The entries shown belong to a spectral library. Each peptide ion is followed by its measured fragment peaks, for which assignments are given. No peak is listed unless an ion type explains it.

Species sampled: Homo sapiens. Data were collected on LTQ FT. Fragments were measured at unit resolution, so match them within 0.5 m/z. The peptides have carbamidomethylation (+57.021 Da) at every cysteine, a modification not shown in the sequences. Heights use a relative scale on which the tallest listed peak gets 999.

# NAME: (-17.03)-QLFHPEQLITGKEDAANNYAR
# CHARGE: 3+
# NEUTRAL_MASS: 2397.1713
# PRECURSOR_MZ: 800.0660
• ion at 945.80, 999 [y17++]
• ion at 1089.63, 161 [b9+]
• ion at 1023.44, 160 [y9+]
• ion at 779.47, 152 [y7+]
• ion at 509.21, 146 [b4+]
• ion at 894.44, 125 [y8+]
• ion at 936.76, 109 [y17-H2O++]
• ion at 708.46, 104 [y6+]
• ion at 481.32, 100 [a4+]
• ion at 976.51, 90 [b8+]
• ion at 655.62, 82 [y12++]
• ion at 1090.60, 79 [b9+ isotope]
• ion at 1024.49, 73 [y9+ isotope]
• ion at 637.31, 68 [y5+]
• ion at 895.42, 66 [y8+ isotope]
• ion at 780.39, 64 [y7+ isotope]
• ion at 1172.65, 49 [b10-H2O+]
• ion at 1309.63, 47 [y12+]
• ion at 977.45, 45 [b8+ isotope]
• ion at 863.45, 37 [b7+]
• ion at 832.62, 34 [y15++]
• ion at 1208.60, 34 [y11+]
• ion at 1014.02, 32 [y18++]
• ion at 1173.49, 32 [b10-H2O+ isotope]
• ion at 1310.60, 32 [y12+ isotope]
• ion at 510.41, 30 [b4+ isotope]
• ion at 735.36, 29 [b6+]
• ion at 523.29, 29 [y4+]
• ion at 1247.64, 22 [b11+]
• ion at 638.32, 21 [y5+ isotope]
• ion at 864.30, 21 [b7+ isotope]
$$$$
Match confidence: near certain